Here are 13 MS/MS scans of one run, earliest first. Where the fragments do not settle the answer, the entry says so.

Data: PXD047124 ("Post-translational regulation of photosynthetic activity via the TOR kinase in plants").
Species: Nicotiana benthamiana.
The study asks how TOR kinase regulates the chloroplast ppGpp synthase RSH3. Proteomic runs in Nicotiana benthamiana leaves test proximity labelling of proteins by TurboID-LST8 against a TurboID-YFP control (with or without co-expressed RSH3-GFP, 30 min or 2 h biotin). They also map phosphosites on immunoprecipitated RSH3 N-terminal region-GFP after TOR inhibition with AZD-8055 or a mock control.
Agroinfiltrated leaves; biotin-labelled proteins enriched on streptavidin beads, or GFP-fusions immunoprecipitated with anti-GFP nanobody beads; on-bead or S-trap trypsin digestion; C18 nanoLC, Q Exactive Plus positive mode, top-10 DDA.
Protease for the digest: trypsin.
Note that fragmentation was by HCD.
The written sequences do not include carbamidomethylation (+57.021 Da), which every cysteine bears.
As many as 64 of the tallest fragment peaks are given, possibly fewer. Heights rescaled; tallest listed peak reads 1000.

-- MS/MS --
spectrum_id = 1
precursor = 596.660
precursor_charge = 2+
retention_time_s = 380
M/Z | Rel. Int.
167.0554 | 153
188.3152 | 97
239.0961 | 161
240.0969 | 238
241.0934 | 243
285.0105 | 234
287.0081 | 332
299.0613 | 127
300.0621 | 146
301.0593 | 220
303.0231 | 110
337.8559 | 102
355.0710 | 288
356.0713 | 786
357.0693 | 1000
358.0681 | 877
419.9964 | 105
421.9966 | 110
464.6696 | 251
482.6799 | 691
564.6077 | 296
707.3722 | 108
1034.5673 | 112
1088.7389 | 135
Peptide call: unidentified
Neutral mass: 1191.305 Da

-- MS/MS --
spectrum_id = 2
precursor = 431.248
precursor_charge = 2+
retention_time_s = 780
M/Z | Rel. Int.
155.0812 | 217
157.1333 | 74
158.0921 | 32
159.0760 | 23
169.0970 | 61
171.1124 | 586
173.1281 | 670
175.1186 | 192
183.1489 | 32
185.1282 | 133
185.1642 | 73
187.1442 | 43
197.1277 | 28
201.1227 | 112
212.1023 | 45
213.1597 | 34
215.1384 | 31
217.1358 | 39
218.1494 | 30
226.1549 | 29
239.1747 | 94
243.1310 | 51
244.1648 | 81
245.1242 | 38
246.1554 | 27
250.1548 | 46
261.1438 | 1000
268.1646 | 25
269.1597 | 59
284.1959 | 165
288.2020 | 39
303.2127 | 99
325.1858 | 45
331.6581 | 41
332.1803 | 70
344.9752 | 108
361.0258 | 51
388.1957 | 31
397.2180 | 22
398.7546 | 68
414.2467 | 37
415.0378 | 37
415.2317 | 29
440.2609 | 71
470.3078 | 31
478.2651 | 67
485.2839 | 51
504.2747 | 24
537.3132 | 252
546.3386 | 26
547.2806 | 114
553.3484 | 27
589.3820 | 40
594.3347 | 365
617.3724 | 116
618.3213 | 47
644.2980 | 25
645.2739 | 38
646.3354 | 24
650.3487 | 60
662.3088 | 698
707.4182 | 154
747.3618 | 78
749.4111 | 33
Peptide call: GPLGPPPAR (confidence 0.75)
Neutral mass: 860.481 Da
Ions assigned: b2 155.0812, y1-NH3 158.0921, y1 175.1186, y2 246.1554, b3-H2O 250.1548, b3 268.1646, y5^2+ 269.1597, b4 325.1858, y4 440.2609, y5 537.3132, y6 594.3347, y7 707.4182

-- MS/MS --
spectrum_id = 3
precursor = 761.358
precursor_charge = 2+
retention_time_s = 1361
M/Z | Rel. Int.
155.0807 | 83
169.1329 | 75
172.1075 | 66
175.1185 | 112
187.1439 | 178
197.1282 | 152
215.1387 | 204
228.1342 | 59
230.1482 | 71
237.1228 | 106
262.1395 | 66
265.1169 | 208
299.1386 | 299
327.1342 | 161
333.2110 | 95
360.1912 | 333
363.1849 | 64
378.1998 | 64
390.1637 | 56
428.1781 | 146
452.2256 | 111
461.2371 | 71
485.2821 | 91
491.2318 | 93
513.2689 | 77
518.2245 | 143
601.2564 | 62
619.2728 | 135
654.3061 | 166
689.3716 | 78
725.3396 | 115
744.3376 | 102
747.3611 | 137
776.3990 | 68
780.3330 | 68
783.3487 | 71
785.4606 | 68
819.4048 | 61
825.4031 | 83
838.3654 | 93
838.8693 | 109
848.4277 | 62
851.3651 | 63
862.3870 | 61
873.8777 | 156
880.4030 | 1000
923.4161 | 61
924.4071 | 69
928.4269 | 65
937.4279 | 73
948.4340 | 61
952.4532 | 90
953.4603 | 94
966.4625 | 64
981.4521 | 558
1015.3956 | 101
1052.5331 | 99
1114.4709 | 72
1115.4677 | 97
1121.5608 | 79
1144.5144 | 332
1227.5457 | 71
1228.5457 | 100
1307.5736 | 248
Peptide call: unassigned
Neutral mass: 1520.701 Da

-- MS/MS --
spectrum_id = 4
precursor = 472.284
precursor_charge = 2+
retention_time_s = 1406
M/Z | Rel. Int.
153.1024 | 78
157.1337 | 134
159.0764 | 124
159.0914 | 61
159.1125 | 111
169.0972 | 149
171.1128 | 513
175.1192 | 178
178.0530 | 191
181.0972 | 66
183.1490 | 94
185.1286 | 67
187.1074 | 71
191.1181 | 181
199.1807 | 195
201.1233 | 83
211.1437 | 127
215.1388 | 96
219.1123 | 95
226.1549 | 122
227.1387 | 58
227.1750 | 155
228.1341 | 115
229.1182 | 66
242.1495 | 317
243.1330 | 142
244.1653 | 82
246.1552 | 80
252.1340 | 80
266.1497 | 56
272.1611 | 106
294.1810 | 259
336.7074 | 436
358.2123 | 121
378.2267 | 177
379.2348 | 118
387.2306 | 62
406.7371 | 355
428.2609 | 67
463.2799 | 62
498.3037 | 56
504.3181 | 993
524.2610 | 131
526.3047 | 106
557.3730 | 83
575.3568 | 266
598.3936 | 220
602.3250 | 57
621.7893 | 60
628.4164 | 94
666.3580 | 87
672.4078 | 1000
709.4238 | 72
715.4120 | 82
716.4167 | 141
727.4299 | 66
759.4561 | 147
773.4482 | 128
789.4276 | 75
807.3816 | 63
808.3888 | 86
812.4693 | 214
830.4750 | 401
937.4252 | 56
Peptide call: IGTPAPLFK (confidence 0.90)
Monoisotopic mass: 942.5539 Da
Neutral mass: 942.553 Da
Stretches of unproven order: P6-L7, F8-K9
Ions assigned: b2-H2O 153.1024, int(GT) 159.0764, int(PA) 169.0972, b2 171.1128, int(PL-CO) 183.1490, int(PL) 211.1437, a3 244.1653, int(PAP) 266.1497, b3 272.1611, y2 294.1810, y6^2+ 336.7074, int(PLF) 358.2123, y7-H2O^2+ 378.2267, int(PAPL) 379.2348, y7^2+ 387.2306, y8-H2O^2+ 406.7371, precursor-H2O^2+ 463.2799, y4 504.3181, int(PAPLF) 526.3047, y5 575.3568, y6 672.4078, y7 773.4482, y8-H2O 812.4693, y8 830.4750

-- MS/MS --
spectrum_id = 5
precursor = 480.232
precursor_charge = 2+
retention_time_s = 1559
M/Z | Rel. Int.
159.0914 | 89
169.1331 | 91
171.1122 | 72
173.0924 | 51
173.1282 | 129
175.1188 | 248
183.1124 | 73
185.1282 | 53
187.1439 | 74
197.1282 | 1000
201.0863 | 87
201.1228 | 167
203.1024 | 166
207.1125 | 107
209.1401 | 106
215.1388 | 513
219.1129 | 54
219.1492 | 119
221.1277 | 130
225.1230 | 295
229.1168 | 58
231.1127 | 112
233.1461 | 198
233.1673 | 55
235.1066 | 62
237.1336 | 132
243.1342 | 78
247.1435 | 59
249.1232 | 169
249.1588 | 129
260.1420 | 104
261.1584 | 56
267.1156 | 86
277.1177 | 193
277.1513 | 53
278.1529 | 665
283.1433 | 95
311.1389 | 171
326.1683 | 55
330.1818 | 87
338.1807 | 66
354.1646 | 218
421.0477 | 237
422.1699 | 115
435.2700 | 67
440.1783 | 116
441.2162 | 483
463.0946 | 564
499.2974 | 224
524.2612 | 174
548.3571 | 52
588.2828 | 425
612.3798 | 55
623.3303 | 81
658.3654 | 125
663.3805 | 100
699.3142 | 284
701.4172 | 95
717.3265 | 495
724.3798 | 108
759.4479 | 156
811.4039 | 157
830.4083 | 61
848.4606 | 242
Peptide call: ELEFYMK (confidence 0.95)
Monoisotopic mass: 958.4470 Da
Neutral mass: 958.449 Da
Stretches of unproven order: M6-K7
Ions assigned: a2 215.1388, b2-H2O 225.1230, b2 243.1342, y2-H2O 260.1420, y2 278.1529, b3-H2O 354.1646, int(EFY-H2O) 422.1699, int(EFY) 440.1783, y3 441.2162, y4 588.2828, y5-H2O 699.3142, y5 717.3265, y6 830.4083

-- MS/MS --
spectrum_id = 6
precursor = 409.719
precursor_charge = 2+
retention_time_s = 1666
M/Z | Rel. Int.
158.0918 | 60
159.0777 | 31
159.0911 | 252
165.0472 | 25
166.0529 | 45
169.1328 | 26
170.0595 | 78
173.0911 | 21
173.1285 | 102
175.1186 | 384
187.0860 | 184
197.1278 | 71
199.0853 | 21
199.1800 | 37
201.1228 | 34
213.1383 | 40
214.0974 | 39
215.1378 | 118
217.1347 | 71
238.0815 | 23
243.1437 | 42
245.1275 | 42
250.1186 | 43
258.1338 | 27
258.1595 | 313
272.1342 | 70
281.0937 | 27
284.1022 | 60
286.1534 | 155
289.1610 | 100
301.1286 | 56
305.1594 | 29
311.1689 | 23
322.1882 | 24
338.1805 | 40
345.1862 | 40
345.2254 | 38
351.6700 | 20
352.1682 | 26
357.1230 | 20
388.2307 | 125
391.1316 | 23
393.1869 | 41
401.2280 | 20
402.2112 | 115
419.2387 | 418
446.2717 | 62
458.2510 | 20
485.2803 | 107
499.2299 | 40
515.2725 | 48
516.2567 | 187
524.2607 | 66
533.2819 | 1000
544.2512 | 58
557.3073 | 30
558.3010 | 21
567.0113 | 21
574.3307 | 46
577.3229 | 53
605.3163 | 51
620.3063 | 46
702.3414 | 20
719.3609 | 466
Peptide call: no reliable match
Neutral mass: 817.423 Da

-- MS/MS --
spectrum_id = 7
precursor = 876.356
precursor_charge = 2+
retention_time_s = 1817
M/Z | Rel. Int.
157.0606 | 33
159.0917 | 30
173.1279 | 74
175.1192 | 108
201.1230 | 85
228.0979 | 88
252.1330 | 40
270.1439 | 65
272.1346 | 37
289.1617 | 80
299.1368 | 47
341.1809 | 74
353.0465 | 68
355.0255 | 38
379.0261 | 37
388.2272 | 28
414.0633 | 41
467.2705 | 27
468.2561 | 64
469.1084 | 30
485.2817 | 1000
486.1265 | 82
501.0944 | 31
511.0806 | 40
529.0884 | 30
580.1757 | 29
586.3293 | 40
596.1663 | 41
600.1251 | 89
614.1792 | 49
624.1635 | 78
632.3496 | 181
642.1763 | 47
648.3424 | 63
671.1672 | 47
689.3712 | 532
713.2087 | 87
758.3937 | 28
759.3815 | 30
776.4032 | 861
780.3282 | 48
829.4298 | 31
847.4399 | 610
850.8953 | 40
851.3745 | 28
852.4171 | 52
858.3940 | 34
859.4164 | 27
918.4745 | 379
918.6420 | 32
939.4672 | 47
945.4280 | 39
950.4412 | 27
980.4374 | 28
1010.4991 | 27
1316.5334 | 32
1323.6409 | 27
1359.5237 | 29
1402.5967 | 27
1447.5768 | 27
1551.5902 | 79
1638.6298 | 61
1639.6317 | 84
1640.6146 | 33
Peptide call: unassigned
Neutral mass: 1750.697 Da

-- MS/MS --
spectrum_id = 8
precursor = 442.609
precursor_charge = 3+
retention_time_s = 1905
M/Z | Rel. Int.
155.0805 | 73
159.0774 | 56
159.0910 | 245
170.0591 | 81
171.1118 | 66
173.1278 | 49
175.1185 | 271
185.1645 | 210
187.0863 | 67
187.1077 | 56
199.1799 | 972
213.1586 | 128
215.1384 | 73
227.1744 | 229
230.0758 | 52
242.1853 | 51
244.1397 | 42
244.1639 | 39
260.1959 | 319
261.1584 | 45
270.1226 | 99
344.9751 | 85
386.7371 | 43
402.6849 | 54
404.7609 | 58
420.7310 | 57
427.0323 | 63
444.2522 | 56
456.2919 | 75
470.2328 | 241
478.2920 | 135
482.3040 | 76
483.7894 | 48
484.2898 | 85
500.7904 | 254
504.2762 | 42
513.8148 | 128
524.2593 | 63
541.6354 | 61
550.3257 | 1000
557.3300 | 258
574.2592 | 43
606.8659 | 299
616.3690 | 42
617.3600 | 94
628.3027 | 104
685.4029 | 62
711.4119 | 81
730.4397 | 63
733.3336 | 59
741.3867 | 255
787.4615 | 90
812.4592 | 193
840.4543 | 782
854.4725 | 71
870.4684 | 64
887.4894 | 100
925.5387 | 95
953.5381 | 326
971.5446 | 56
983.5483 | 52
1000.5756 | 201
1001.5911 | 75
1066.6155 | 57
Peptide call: LIVLDRLNELK (confidence 0.98)
Monoisotopic mass: 1324.8078 Da
Neutral mass: 1324.805 Da
Stretches of unproven order: L7-E9, L10-K11
Ions assigned: a2 199.1799, b2 227.1744, y2-H2O 242.1853, y2 260.1959, y6^2+ 386.7371, y7^2+ 444.2522, int(VLDR) 484.2898, y8^2+ 500.7904, y9^2+ 550.3257, y10^2+ 606.8659, y5 616.3690, y7-NH3 870.4684, y7 887.4894, y8-NH3 983.5483, y8 1000.5756, b9 1066.6155

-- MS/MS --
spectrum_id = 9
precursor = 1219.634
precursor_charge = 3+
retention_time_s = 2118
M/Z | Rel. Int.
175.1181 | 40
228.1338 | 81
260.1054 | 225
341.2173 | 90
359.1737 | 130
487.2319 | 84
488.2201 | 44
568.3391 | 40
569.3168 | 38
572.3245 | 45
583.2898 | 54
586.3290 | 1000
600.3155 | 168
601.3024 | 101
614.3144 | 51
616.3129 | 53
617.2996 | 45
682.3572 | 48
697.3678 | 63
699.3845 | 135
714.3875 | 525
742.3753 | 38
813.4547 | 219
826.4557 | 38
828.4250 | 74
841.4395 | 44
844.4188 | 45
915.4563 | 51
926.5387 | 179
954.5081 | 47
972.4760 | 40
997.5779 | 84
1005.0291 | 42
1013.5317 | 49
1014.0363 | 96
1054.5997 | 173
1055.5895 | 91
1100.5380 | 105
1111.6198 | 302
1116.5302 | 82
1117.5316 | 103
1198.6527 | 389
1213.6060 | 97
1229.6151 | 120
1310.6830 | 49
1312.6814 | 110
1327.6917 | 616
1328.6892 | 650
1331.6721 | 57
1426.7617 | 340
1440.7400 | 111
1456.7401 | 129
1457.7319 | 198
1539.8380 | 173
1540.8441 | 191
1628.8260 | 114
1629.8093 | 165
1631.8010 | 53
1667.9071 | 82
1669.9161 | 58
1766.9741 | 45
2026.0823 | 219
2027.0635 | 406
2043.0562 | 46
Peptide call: not identified
Neutral mass: 3655.880 Da

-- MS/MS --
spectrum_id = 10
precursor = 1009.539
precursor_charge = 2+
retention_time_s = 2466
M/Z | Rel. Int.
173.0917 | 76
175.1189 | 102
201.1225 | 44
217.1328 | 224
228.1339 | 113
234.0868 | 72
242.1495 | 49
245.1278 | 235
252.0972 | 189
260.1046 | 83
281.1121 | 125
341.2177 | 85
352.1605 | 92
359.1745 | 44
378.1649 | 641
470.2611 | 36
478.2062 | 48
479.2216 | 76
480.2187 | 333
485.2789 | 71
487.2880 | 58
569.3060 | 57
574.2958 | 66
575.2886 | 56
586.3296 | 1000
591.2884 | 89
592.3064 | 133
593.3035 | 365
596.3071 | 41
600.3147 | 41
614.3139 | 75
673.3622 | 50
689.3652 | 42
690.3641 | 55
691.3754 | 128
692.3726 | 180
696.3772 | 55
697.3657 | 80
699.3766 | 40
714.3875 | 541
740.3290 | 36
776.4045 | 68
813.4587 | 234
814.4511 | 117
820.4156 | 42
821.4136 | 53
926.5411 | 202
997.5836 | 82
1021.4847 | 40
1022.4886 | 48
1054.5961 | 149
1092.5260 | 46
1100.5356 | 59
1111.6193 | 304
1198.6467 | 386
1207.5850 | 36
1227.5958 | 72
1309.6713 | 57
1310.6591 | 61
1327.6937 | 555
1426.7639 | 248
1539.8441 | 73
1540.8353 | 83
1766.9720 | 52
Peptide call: no confident match
Neutral mass: 2017.063 Da

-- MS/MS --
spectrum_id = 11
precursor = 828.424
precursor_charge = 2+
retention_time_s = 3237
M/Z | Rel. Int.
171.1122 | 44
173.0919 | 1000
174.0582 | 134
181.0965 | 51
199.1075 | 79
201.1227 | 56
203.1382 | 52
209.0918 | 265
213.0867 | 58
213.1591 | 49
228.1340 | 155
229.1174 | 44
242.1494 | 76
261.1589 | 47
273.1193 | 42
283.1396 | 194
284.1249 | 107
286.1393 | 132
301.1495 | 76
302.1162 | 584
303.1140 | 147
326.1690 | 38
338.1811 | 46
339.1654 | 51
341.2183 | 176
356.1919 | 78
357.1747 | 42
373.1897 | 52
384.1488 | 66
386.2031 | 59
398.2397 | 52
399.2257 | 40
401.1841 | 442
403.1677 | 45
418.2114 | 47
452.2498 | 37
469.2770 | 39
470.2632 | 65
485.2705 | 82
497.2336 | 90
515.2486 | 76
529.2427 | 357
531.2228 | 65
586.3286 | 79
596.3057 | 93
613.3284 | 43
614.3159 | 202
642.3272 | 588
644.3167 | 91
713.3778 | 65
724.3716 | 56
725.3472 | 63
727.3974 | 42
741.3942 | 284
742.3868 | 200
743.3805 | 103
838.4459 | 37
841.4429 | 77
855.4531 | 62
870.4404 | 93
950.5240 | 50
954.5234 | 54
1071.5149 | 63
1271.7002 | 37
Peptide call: unknown
Neutral mass: 1654.833 Da

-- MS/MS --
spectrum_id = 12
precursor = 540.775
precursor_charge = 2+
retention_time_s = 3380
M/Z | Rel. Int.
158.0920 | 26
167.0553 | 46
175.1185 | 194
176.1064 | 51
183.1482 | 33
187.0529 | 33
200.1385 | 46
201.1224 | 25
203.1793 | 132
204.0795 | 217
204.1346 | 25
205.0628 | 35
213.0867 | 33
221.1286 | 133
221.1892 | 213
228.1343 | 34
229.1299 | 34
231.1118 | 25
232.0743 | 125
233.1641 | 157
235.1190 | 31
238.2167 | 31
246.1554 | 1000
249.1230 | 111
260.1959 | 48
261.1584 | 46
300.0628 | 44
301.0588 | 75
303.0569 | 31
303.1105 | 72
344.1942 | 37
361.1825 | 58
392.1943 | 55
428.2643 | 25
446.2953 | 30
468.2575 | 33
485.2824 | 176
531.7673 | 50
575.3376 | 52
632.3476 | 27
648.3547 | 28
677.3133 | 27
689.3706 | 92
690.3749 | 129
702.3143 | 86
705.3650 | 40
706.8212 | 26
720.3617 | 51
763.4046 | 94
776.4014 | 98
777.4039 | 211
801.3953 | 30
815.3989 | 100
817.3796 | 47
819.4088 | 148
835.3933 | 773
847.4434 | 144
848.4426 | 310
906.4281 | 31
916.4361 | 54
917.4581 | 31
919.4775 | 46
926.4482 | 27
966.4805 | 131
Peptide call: unknown
Neutral mass: 1079.535 Da

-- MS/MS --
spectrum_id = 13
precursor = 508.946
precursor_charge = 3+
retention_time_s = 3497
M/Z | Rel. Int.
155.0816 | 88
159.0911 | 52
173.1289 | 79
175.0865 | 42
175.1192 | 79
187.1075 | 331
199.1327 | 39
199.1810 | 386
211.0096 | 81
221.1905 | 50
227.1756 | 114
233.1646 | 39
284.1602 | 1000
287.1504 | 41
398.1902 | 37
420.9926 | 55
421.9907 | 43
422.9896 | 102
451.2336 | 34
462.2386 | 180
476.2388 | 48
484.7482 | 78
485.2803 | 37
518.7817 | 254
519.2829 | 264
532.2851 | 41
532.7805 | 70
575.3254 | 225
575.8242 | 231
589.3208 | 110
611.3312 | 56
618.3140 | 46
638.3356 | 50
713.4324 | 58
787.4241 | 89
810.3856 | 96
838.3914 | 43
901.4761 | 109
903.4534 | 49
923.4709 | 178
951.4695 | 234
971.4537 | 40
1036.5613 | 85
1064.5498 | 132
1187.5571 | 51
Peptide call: none found
Neutral mass: 1523.816 Da